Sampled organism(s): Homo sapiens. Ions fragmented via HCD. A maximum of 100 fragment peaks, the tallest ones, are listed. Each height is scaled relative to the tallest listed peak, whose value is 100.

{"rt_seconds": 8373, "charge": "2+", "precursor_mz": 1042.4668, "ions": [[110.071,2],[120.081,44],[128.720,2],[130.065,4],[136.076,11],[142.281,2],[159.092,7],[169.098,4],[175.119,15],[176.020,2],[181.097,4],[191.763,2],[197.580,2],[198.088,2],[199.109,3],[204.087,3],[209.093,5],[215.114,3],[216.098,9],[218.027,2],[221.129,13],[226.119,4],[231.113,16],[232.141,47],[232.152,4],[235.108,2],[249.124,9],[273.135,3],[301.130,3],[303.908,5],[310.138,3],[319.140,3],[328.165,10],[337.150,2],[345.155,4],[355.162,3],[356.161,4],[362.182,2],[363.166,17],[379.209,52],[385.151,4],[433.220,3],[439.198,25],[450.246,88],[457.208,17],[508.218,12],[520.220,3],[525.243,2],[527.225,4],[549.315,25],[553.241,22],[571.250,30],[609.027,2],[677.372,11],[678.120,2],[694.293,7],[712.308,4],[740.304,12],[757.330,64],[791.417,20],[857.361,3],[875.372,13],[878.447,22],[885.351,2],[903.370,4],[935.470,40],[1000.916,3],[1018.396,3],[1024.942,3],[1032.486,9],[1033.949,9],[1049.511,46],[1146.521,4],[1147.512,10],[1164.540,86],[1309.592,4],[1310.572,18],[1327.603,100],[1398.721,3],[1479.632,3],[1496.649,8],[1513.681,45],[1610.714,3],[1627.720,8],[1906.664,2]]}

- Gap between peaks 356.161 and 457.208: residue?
  The step is 101.047; threonine (T) has residue mass 101.048 and matches it.

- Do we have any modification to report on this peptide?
  Yes. On the peptide: cyclisation to pyroglutamate on the N-terminus.

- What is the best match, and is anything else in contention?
  [-17.0265]-QPFTNWYDNGSNQVAFGR (firm)

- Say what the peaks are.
  120.081 [Imm-F] | 136.076 [Imm-Y] | 159.092 [Imm-W] | 175.119 [y1] | 181.097 [a2] | 198.088 [int. TN-H2O] | 209.093 [b2] | 215.114 [y2-NH3] | 216.098 [int. TN] | 221.129 [int. FT-CO] | 231.113 [int. FT-H2O] | 232.141 [y2] | 249.124 [int. FT] | 273.135 [int. NW-CO] | 301.130 [int. NW] | 328.165 [a3] | 345.155 [int. FTN-H2O] | 356.161 [b3] | 362.182 [y3-NH3] | 363.166 [int. FTN] | 379.209 [y3] | 433.220 [y4-NH3] | 439.198 [b4-H2O] | 450.246 [y4] | 457.208 [b4] | 549.315 [y5] | 553.241 [b5-H2O] | 571.250 [b5] | 677.372 [y6] | 740.304 [b6-NH3] | 757.330 [b6] | 791.417 [y7] | 878.447 [y8] | 903.370 [b7-NH3] | 935.470 [y9] | 1018.396 [b8-NH3] | 1032.486 [y10-NH3] | 1033.949 [parent-NH3^2] | 1049.511 [y10] | 1146.521 [y11-H2O] | 1147.512 [y11-NH3] | 1164.540 [y11] | 1309.592 [y12-H2O] | 1310.572 [y12-NH3] | 1327.603 [y12] | 1496.649 [y13-NH3] | 1513.681 [y13] | 1627.720 [y14]